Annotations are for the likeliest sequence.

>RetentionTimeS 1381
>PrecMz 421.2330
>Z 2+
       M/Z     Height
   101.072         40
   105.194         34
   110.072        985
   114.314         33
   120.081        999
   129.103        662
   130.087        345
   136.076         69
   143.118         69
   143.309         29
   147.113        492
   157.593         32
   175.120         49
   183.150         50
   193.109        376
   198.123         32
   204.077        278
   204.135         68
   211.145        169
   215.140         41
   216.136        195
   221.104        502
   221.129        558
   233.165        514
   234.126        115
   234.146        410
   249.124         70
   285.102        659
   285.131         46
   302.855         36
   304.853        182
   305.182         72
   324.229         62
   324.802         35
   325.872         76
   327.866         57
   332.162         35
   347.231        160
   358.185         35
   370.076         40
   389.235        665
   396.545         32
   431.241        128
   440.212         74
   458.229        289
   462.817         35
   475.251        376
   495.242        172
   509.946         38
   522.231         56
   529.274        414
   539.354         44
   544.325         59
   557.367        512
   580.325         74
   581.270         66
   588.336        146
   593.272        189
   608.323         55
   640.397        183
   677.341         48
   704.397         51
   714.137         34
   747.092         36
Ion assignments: y1 +K = 147.113; y2 +S = 234.146; y3 +L = 347.231; y5 +PL = 557.367; y6 +M[Oxidation] = 704.397; b2 +HM[Oxidation] = 285.102; b4 +PL = 495.242; b5 +L = 608.323; y1-H2O = 129.103; y1-NH3 = 130.087; y2-H2O = 216.136; y5-H2O = 539.354; b2-CH4SO = 221.104; b4-CH4SO = 431.241; b5-CH4SO = 544.325; b6-H2O = 677.341; a5 = 580.325; parent-CH4SO++ = 389.235; int PLL = 324.229; immonium H = 110.072
Best candidate: HM[Oxidation]PLLSK - very high, 99%
Elemental formula: C37H64N10O10S
Theoretical neutral mass: 840.4528 Da
Error: -1.6 ppm
Share of listed intensity explained: 50%
Backbone bonds with an ion: 5 of 6
Residues whose order the peaks leave open: P3-L4

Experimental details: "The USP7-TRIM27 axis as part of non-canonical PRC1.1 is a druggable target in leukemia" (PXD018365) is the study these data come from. The sample under study is from Homo sapiens. Recorded for this sample: strain: K562; genotype: expressing GFP-RING1B; treatment: vehicle (DMSO); extract: GFP-Trap pull-down. The protein sample was treated with trypsin for digestion. Run on Q Exactive, fragmented with HCD.